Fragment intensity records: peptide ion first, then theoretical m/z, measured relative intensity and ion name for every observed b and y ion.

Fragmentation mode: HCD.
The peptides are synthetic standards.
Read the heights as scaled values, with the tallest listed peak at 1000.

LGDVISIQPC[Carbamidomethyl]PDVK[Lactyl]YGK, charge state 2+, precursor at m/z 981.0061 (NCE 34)
286.140: 1000 (b3)
567.314: 842 (y4)
878.462: 704 (y7)
385.208: 545 (b4)
367.198: 312 (y3)
666.382: 308 (y5)
204.134: 133 (y2)
498.292: 133 (b5)
585.324: 132 (b6)
147.113: 92 (y1)
1463.720: 57 (y12)
171.113: 49 (b2)
826.467: 30 (b8)
781.409: 25 (y6)

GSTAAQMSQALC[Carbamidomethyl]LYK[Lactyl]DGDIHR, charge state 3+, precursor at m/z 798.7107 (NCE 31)
175.119: 1000 (y1)
912.453: 682 (y7)
597.310: 439 (y5)
312.178: 392 (y2)
712.337: 318 (y6)
425.262: 275 (y3)
1188.601: 192 (y9)
317.146: 156 (b4)
246.108: 146 (b3)
388.183: 114 (b5)
540.289: 93 (y4)
874.425: 84 (y14^2)
145.061: 79 (b2)
939.945: 55 (y15^2)
1041.977: 42 (b19^2)
674.819: 33 (y10^2)
830.909: 25 (y13^2)
933.409: 22 (b10)
927.922: 22 (b17^2)
456.730: 21 (y7^2)
1747.843: 15 (y14)
734.314: 8 (b8)
862.372: 8 (b9)

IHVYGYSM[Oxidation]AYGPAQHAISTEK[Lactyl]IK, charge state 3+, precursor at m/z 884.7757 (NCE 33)
251.150: 1000 (b2)
350.219: 556 (b3)
147.113: 297 (y1)
777.435: 192 (y6)
961.556: 129 (y8)
1098.615: 119 (y9)
1451.785: 111 (y13)
890.519: 111 (y7)
460.313: 86 (y3)
260.197: 60 (y2)
678.308: 55 (b12^2)
726.396: 49 (y13^2)
513.282: 40 (b4)
570.303: 34 (b5)

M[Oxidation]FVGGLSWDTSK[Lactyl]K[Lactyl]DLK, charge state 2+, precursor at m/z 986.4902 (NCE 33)
394.180: 1000 (b3)
295.111: 875 (b2)
1351.674: 832 (y10)
1578.801: 667 (y13)
1078.563: 525 (y8)
963.536: 508 (y7)
1264.642: 457 (y9)
575.340: 376 (y4)
862.488: 319 (y6)
375.224: 255 (y3)
775.456: 220 (y5)
260.197: 200 (y2)
1677.869: 177 (y14)
147.113: 150 (y1)
1521.780: 136 (y12)
1464.758: 125 (y11)
508.222: 78 (b5)
451.201: 52 (b4)

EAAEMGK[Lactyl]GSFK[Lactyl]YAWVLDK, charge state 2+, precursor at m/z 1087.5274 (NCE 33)
262.140: 1000 (y2)
375.224: 819 (y3)
147.113: 721 (y1)
272.124: 607 (b3)
474.292: 374 (y4)
201.087: 323 (b2)
660.372: 274 (y5)
1514.683: 233 (b13)
401.167: 175 (b4)
731.409: 172 (y6)
894.472: 130 (y7)
1700.762: 95 (b14)

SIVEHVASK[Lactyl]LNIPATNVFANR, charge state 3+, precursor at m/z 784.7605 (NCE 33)
989.516: 1000 (y9)
1250.674: 143 (b11)
495.262: 116 (y9^2)
736.399: 111 (b7)
821.426: 111 (y7)
1023.547: 108 (b9)
665.362: 102 (b6)
665.367: 102 (y12^2)
507.267: 91 (y4)
892.464: 91 (y8)
1136.631: 81 (b10)
823.431: 77 (b8)
566.293: 66 (b5)
201.123: 57 (b2)
1363.758: 57 (b12)
720.379: 52 (y6)
175.119: 50 (y1)
682.383: 46 (b12^2)
1216.643: 44 (y11)
606.336: 38 (y5)
1102.600: 36 (y10)
360.199: 34 (y3)
512.277: 30 (b9^2)
568.819: 15 (b10^2)
289.162: 14 (y2)
625.841: 11 (b11^2)
300.192: 11 (b3)

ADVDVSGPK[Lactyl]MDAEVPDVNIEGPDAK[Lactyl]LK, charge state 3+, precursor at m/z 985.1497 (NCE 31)
929.494: 1000 (y8)
1467.769: 870 (y13)
800.451: 479 (y7)
1247.568: 469 (b24^2)
147.113: 386 (y1)
734.388: 385 (y13^2)
401.167: 373 (b4)
743.430: 335 (y6)
587.267: 255 (b6)
1156.621: 248 (y10)
500.235: 203 (b5)
460.313: 196 (y3)
1387.605: 192 (b13)
531.350: 181 (y4)
1042.578: 177 (y9)
187.071: 173 (b2)
1227.607: 146 (y22^2)
1370.716: 137 (y12)
260.197: 106 (y2)
941.476: 97 (y17^2)
286.140: 87 (b3)
1072.498: 81 (b10)
1155.580: 66 (y20^2)
644.289: 63 (b7)
741.341: 57 (b8)
646.377: 44 (y5)
1255.689: 27 (y11)
792.367: 17 (b15^2)
783.922: 17 (y14^2)
1566.837: 16 (y14)
899.414: 15 (b17^2)
1106.010: 14 (b21^2)
941.457: 11 (b9)